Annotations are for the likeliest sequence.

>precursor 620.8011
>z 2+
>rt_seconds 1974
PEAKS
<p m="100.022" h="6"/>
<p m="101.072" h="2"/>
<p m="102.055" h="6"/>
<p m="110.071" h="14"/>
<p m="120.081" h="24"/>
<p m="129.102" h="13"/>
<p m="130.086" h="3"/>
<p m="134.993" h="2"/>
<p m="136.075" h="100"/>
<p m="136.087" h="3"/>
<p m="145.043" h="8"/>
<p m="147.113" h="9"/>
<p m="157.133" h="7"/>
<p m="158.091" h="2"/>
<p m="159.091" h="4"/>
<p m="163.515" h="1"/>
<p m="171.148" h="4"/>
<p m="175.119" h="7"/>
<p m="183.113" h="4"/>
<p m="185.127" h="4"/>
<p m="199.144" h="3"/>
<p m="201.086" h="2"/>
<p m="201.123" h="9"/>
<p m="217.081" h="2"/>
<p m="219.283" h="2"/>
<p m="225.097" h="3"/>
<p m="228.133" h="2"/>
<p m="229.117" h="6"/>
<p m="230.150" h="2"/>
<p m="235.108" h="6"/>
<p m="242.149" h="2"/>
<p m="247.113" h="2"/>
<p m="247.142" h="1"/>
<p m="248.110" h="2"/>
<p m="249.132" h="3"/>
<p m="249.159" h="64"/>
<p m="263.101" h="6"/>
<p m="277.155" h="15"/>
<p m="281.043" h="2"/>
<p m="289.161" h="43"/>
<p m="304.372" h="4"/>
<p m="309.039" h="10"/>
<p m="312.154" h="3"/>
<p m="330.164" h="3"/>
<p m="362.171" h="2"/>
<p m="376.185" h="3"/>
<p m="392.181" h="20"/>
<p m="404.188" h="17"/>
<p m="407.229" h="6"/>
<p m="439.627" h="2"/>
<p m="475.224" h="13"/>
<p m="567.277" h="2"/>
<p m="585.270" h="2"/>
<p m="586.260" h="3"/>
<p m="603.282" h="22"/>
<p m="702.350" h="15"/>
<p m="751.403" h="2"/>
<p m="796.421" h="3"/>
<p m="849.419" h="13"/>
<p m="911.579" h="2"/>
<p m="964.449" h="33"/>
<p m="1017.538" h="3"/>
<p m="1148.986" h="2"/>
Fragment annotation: [(175.119, "y1"), (289.161, "y3"), (404.188, "y4"), (475.224, "y5"), (603.282, "y6"), (702.350, "y7"), (849.419, "y8"), (964.449, "y9"), (277.155, "b2"), (392.181, "b3"), (158.091, "y1-NH3"), (586.260, "y6-NH3"), (249.159, "a2"), (201.123, "internal LD-CO"), (228.133, "internal VQ"), (229.117, "internal LD"), (235.108, "internal DF-CO"), (247.142, "internal FV"), (263.101, "internal DF"), (362.171, "internal DFV"), (376.185, "internal LDF"), (101.072, "immonium Q"), (120.081, "immonium F"), (136.075, "immonium Y")]
Rank 1: YLDFVQAN(+0.98)GGR (confidence 99%)
Precursor error: -0.6 ppm
Intensity explained: 74%
Cleavages seen: 8 of 10
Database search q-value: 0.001
Order not fixed by the main ion series: Y1-L2

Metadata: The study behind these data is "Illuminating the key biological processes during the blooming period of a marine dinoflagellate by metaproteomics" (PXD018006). In terms of species, the sample is from Prorocentrum donghaiense. The sample: material: cells (field phytoplankton); setting: coastal sea, dinoflagellate bloom area; extract: tryptic peptides, high-pH reversed-phase fraction. Enzyme used for proteolysis: trypsin. Instrument = Q Exactive HF; fragmentation = HCD.